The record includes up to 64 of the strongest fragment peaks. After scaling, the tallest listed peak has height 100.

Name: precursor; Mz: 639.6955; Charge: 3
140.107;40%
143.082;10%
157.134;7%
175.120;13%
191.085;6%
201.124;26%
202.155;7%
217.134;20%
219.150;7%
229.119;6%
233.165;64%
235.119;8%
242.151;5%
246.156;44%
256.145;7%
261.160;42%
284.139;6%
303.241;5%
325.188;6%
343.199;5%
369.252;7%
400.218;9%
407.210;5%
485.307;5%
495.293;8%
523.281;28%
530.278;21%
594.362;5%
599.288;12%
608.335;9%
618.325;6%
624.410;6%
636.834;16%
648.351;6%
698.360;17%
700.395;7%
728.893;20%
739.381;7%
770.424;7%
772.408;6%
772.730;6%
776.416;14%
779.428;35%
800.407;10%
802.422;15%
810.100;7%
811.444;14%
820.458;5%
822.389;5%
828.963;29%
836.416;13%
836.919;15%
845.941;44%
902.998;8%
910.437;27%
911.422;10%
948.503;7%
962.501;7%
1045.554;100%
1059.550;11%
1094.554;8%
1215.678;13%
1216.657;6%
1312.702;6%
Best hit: IFVGTK(prop)GIPHLVTHDAR
Probability: 90%
Mods: propionylation on K6
Formula: C88H141N25O23
Mass error: +0.8 ppm
Intensity explained: 50%
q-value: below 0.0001
Protein's organism: Homo sapiens
Observed mass: 1916.065 Da
Residues whose order the peaks leave open: I1-F2, G4-T5, G7-I8, T13-D15
Ions assigned: 175.120: y1, 201.124: int(VT), 233.165: a2, 235.119: int(PH), 242.151: int(K(prop)G), 246.156: y2, 261.160: b2, 343.199: b6-NH3 2+, 400.218: int(GTK(prop)G), 523.281: y9 2+, 599.288: y5, 608.335: y11 2+, 698.360: y6, 700.395: y12 2+, 779.428: y14 2+, 811.444: y7, 820.458: y15-NH3 2+, 828.963: y15 2+, 948.503: y8, 1045.554: y9

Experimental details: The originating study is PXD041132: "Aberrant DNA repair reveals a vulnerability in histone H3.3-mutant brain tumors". In terms of species, the sample is from Homo sapiens. Sample conditions: strain: U2OS; material: cells (histone gel bands from total extract). The peptides come from proteins digested with trypsin. MS instrument: Q Exactive HF | fragmentation: HCD.